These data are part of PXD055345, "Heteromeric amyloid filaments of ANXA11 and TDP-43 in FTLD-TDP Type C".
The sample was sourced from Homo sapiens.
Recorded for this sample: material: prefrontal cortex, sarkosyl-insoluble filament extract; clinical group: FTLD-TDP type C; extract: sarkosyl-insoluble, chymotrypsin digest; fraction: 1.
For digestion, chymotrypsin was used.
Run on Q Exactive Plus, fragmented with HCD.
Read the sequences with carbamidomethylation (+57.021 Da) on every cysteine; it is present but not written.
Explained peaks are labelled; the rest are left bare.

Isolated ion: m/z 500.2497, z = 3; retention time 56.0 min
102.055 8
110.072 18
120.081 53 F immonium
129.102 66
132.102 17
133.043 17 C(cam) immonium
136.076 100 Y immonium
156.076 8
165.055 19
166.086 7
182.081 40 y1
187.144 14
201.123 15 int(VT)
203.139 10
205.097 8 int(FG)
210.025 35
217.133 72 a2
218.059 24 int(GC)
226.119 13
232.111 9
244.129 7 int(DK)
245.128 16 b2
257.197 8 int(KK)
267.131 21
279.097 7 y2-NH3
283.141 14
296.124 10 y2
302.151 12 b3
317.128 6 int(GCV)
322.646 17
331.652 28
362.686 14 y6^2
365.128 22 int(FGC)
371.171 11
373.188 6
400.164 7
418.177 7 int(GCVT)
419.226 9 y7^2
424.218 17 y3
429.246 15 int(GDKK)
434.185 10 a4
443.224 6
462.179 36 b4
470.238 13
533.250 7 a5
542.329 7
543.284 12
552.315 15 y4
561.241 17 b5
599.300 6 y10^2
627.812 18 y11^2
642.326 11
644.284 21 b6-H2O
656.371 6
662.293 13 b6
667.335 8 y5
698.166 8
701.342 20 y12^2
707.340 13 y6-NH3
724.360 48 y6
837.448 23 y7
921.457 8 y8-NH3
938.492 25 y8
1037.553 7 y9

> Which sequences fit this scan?
PFGCVTLGDKKNY (prob. 99%)

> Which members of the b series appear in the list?
b2, b3, b4, b5 and b6.

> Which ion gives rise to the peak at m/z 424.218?
Assignment for m/z 424.218: y3, i.e. the last 3 residues (KNY), charge 1+.

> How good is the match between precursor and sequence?
Calculated m/z: 500.2501; error: -0.9 ppm.